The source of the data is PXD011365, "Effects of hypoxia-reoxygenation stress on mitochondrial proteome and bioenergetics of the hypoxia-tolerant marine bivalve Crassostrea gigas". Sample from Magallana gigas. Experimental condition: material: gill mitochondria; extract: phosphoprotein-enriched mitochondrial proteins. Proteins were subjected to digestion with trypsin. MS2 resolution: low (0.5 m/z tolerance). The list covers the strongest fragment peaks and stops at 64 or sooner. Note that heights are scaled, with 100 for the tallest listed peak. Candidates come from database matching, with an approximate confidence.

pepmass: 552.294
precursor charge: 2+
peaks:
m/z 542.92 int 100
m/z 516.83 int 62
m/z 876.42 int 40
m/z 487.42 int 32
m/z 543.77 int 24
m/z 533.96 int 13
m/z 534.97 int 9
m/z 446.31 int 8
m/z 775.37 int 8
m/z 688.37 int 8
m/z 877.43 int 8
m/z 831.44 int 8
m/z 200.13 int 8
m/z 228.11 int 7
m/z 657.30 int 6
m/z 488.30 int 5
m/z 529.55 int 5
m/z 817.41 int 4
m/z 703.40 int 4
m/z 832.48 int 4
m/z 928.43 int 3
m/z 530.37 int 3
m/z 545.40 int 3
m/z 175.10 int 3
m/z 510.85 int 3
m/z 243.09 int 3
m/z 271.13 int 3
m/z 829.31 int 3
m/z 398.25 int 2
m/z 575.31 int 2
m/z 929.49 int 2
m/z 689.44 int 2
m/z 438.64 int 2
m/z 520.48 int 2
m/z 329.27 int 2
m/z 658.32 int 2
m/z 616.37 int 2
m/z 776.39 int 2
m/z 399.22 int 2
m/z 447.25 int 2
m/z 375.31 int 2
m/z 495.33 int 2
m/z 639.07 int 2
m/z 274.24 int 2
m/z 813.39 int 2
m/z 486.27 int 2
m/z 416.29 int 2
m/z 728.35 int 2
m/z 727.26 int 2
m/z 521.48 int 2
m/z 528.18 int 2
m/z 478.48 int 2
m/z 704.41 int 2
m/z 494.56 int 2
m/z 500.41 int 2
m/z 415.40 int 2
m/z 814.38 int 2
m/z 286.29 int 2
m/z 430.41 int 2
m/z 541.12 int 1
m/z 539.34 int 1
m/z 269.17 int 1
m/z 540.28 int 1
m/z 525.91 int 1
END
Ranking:
1. NITSGNSGVVR (0.99)
Elemental formula: C44H78N16O17; Theoretical neutral mass: 1102.5731 Da; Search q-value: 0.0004; Precursor neutral mass: 1102.573 Da; Stretches of unproven order: N1-I2, G5-V10
Matched peaks: p-H2O++ = 542.92, y9 = 876.42, y8 = 775.37, y7 = 688.37, y9 M+1 = 877.43, a2 = 200.13, b2 = 228.11, b7-NH3 = 657.30, a8 = 703.40, y1 = 175.10, b4-H2O = 398.25, b10 = 929.49, y7 M+1 = 689.44, b3 = 329.27, b7-NH3 M+1 = 658.32, y8 M+1 = 776.39